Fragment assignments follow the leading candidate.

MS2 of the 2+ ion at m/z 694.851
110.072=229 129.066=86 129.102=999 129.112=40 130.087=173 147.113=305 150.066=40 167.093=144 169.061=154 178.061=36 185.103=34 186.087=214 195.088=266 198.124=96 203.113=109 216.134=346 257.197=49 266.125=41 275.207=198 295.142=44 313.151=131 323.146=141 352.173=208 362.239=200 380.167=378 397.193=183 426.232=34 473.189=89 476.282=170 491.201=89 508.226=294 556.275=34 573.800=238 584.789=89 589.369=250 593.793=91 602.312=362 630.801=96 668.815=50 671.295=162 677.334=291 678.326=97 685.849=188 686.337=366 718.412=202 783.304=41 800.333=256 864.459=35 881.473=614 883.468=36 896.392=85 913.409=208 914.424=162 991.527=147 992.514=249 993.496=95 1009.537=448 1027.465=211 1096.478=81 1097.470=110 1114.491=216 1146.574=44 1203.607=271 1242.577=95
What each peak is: 147.113: y1; 275.207: y2; 362.239: y3; 476.282: y4; 589.369: y5; 718.412: y6; 881.473: y7; 1009.537: y8; 1146.574: y9; 573.800: y9^2; 1203.607: y10; 602.312: y10^2; 186.087: b2; 380.167: b4; 508.226: b5; 671.295: b6; 800.333: b7; 913.409: b8; 1027.465: b9; 1114.491: b10; 1242.577: b11; 129.102: y1-18; 130.087: y1-17; 257.197: y2-18; 864.459: y7-17; 991.527: y8-18; 992.514: y8-17; 593.793: y10-17^2; 169.061: b2-17; 491.201: b5-17; 783.304: b7-17; 896.392: b8-17; 1096.478: b10-18; 1097.470: b10-17; 352.173: a4; 685.849: precursor-18^2; 686.337: precursor-17^2; 167.093: int. GH-28; 195.088: int. GH; 198.124: int. SK-18; 216.134: int. SK; 266.125: int. HQ; 323.146: int. QGH; 110.072: imm(H)
What it could be:
#1 GQGHQYELNSKK (prob. 99%)
Cleavages seen: 10 of 11
From protein: E3 SUMO-protein ligase CBX4 (CBX4, O00257)

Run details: The sample was prepared from Homo sapiens. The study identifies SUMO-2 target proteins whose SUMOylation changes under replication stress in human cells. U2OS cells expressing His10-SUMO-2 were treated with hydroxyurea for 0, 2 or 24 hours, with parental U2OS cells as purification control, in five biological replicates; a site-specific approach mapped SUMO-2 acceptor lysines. Sample details: strain: U2OS; treatment: hydroxyurea; time: 2 h; extract: His10-SUMO-2 conjugate purification (denaturing). Cleavage enzyme: trypsin. The spectra were recorded with HCD fragmentation.